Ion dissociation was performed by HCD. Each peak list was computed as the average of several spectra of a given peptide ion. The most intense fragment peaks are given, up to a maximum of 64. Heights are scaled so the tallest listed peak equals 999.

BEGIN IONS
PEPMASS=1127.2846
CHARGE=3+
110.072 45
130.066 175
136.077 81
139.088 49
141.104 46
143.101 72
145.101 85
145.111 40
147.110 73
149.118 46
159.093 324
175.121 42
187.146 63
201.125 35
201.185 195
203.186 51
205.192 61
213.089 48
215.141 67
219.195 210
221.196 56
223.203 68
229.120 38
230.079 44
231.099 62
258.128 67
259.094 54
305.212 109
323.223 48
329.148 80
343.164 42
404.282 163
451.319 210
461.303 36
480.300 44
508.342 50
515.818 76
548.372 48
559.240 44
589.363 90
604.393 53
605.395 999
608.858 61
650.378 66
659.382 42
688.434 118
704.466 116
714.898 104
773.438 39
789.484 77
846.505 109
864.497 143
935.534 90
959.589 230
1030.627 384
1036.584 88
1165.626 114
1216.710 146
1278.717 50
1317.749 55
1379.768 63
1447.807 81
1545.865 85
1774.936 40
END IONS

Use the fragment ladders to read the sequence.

Precursor (3+) at m/z 1127.2846: neutral mass 3378.832 Da.

In the y series, reading runs from the C-terminus and begins at water plus a proton (19.018):
y1 451.319: +432.301 = K(+304.21)
y2 508.342: +57.023 = G
y3 605.395: +97.053 = P
y4 704.466: +99.071 = V
y 864.497: +160.031 = perhaps C + G (order unknown)
y 935.534: +71.037 = A
y 1036.584: +101.050 = T
y 1165.626: +129.042 = E
y 1278.717: +113.091 = L/I
y 1379.768: +101.051 = T
The last y ion falls 2000.07 short of MH+, which corresponds to a stretch of undetermined residues

Take a proton (1.007) as the start and read the b series from the N-terminus:
b1 404.282: +403.275 = V with the terminal +304.21
b2 461.303: +57.021 = G
b3 589.363: +128.060 = Q
b4 688.434: +99.071 = V
b5 789.484: +101.050 = T
b6 846.505: +57.021 = G
b7 959.589: +113.084 = L/I
b8 1030.627: +71.038 = A
b9 1216.710: +186.083 = W
b10 1317.749: +101.039 = T
b12 1545.865: +228.116 = perhaps D + L/I, or E + V (order unknown)
b 1774.936: +229.071 = perhaps D + N (order unknown)

Given the precursor mass, the b ion at 1774.936 and the y ion at 1379.768 break bonds that are 226.14 apart: a stretch of undetermined residues

The steps fix (itraq8)-VGQVTGLAWT(228.116 Da)(229.071 Da)(226.14 Da)TLETA(160.031 Da)VPGK(itraq8), where a mass stands for residues that they leave open. I and L are not distinguished.

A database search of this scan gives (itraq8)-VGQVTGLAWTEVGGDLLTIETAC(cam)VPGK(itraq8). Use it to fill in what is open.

Gap 228.116 -> EV (228.111)
Gap 229.071 -> GGD (229.070)
Gap 226.14 -> LL (226.168)
Gap 160.031 -> C(cam) (160.031)
The peptide's calculated mass is 3378.832 Da.

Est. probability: 0.99
Assignments: immonium W 159.093; int. LT-28 187.146; int. VT 201.125; int. TE-18 213.089; int. LT 215.141; int. EV 229.120; int. GGD 230.079; int. TE 231.099; int. AW 258.128; intact tag 305.212; int. VGGD 329.148; int. EVGG 343.164; b1 404.282; y1 451.319; b2 461.303; y2 508.342; b3 589.363; y3 605.395; b4 688.434; y4 704.466; b5 789.484; b6 846.505; y5 864.497; y6 935.534; b7 959.589; b8 1030.627; y7 1036.584; y8 1165.626; b9 1216.710; y9 1278.717; b10 1317.749; y10 1379.768; b12 1545.865; b15 1774.936